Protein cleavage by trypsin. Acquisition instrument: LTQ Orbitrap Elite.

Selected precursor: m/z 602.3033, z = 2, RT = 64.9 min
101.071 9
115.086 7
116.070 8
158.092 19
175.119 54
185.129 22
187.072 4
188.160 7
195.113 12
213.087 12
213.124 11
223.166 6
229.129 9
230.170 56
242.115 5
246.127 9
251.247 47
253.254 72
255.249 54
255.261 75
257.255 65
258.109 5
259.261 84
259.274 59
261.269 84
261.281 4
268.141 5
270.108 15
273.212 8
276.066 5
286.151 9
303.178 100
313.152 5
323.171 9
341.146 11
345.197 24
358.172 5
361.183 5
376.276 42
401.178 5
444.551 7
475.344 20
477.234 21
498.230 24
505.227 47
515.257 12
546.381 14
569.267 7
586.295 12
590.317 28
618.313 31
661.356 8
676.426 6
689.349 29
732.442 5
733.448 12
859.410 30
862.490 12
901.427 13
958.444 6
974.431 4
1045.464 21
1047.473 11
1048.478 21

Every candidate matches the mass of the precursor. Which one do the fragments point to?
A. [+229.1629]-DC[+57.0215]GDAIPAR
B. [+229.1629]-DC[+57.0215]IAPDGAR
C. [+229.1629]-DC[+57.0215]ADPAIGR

B fits best. Matched fragment ions of the b and y series: 5 for A, 11 for B and 4 for C.

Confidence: confident
Labelled peaks: y1 175.12 | y3 303.18 | y5 515.26 | y6 586.30 | y8 859.41 | b1 345.20 | b2 505.23 | b3 618.31 | b4 689.35 | b6 901.43 | b7 958.44 | y1-NH3 158.09 | y2-NH3 229.13 | y3-NH3 286.15 | y4-NH3 401.18 | y5-NH3 498.23 | y6-NH3 569.27 | a2 477.23 | a3 590.32 | a4 661.36 | internal PDG 270.11 | internal APDG 341.15 | cleaved tag 230.17